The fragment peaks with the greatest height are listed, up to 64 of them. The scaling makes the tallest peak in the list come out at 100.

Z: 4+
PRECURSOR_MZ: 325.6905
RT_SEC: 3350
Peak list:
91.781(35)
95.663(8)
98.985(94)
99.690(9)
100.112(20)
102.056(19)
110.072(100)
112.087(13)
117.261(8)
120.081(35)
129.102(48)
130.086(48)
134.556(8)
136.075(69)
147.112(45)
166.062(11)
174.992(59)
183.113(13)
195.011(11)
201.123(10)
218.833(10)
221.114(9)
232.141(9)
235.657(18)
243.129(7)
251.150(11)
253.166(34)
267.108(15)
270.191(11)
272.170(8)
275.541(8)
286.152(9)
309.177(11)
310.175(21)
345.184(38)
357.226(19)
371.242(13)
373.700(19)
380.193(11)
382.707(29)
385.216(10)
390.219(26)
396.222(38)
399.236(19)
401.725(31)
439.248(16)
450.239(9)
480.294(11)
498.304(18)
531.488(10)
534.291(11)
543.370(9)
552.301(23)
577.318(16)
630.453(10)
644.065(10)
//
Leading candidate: LREVLHELYK
Chance of being right: 0.99
Calculated monoisotopic mass: 1298.7347 Da; Explained intensity: 56%; Backbone bonds with an ion: 9 of 9; Source protein: V-type proton ATPase subunit C 1 (Atp6v1c1, Q9Z1G3); Protein positions: 331-340; Species: Mus musculus
What each peak is:
102.056  immonium E
110.072  immonium H
112.087  immonium R-NH3
129.102  y1-H2O
130.086  y1-NH3
136.075  immonium Y
147.112  y1
251.150  LH internal
253.166  b2-NH3
267.108  HE internal
270.191  b2
286.152  RE internal
310.175  y2
345.184  y5++
371.242  a3
380.193  LHE internal
385.216  b9+++
396.222  y9+++
399.236  b3
401.725  y6++
439.248  b7++
480.294  b4-H2O
498.304  b4
534.291  y4-H2O
552.301  y4
577.318  b9++

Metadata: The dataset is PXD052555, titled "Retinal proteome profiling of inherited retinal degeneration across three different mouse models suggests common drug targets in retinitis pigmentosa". The sample derives from Mus musculus. Frozen retinas ground in liquid nitrogen, lysed in SDC buffer, reduced with TCEP, alkylated with chloroacetamide, digested with Lys-C and trypsin, desalted on C18; label-free DDA LC-MS/MS on Q Exactive, MaxQuant/MaxLFQ quantification. The sample: material: retina; genotype: Pde6b rd10 homozygous; health: retinitis pigmentosa model; time: postnatal day 38; setting: dark rearing to postnatal day 28, then cyclic light rearing for 9 days; sex: female. The digestion used trypsin. Instrument: Q Exactive, HCD.